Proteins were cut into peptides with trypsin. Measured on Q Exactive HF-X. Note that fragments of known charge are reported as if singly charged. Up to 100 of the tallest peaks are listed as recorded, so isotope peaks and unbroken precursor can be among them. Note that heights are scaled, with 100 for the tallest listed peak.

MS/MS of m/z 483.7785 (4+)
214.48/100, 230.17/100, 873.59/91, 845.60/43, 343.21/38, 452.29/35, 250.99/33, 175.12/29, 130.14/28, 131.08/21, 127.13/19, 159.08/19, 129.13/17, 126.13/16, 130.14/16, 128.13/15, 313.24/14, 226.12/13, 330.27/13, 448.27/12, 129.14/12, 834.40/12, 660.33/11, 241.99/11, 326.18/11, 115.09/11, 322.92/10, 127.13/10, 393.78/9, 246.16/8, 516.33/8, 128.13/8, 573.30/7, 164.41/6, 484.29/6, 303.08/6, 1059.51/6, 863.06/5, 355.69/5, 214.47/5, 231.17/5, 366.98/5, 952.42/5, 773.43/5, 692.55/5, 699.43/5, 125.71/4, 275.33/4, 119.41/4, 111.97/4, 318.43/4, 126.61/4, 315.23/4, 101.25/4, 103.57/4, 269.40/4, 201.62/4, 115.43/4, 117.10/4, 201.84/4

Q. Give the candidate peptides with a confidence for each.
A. SAK(+229.16)K(+229.16)PQSSSTEPAR (99%)

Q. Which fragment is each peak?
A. reporter (126.13); reporter (127.13); reporter (127.13); reporter (128.13); reporter (128.13); reporter (129.13); reporter (129.14); reporter (130.14); reporter (130.14); b2 (159.08); y1 (175.12); intact tag (230.17); intact tag+i (231.17); y2 (246.16); y3-17 (326.18); y3 (343.21); b3 (516.33); y5 (573.30); y6 (660.33); y8 (834.40); a4 (845.60); b4 (873.59); y10 (1059.51)

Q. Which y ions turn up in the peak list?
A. y1, y2, y3, y5, y6, y8 and y10.

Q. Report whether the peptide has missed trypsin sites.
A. 1, located after K3.

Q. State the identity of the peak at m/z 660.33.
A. m/z: 660.33 | Ion: y6 | Description: the last 6 residues (STEPAR), charge 1+

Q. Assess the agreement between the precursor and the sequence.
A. Error in ppm: +0.4 (calculated m/z 483.7783).